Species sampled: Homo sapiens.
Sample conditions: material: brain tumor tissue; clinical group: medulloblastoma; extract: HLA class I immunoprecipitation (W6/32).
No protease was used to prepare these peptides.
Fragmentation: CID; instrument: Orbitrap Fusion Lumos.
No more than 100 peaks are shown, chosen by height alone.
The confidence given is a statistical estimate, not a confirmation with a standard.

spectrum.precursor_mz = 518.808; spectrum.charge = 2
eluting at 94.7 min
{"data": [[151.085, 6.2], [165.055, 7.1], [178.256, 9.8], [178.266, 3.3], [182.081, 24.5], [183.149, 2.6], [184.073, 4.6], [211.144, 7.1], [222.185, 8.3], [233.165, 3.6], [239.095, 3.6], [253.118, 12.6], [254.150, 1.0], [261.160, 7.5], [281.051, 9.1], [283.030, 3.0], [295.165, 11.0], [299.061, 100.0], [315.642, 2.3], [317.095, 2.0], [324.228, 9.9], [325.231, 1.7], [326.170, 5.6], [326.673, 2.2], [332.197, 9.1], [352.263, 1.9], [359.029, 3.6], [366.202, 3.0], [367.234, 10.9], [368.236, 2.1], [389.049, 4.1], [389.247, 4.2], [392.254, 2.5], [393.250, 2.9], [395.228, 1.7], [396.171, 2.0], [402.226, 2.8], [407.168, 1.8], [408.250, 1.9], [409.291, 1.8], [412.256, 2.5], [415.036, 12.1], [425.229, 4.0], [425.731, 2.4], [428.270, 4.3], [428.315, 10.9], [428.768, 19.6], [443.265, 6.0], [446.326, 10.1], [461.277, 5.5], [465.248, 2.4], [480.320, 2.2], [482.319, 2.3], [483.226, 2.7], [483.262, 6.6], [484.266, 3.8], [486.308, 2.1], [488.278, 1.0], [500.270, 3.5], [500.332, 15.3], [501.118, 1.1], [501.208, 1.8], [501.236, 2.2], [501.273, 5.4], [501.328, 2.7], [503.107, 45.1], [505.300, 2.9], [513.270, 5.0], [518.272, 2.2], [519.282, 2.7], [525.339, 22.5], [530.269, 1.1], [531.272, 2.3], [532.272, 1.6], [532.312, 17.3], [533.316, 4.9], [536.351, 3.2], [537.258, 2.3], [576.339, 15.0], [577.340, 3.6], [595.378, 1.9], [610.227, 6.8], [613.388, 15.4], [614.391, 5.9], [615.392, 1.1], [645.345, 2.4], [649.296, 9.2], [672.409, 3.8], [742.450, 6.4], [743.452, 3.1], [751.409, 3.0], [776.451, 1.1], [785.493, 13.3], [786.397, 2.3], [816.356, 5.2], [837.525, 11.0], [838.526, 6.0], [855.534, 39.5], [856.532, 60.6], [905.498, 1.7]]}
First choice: LFSIAPLIY
Confidence: 99%
PTMs: none
Calculated monoisotopic mass: 1035.6005 Da
Cleavages seen: 6 of 8
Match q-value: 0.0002
Protein: Protein jagunal homolog 1 (JAGN1, Q8N5M9)
Residues: 109-117
Taxon: Homo sapiens
Measured neutral mass: 1035.601 Da
Order not shown by the fragments: L1-F2, S3-I4
Assignments: y1 (182.08); y2 (295.17); y3 (408.25); y4 (505.30); y5 (576.34); y7 (776.45); b2 (261.16); b4 (461.28); b5 (532.31); b7 (742.45); b8 (855.53); b4-H2O (443.27); b8-H2O (837.53); a2 (233.17); internal PLI (324.23); internal PLI 13C (325.23); b5 13C (533.32); y5 13C (577.34); b7 13C (743.45); b8-H2O 13C (838.53)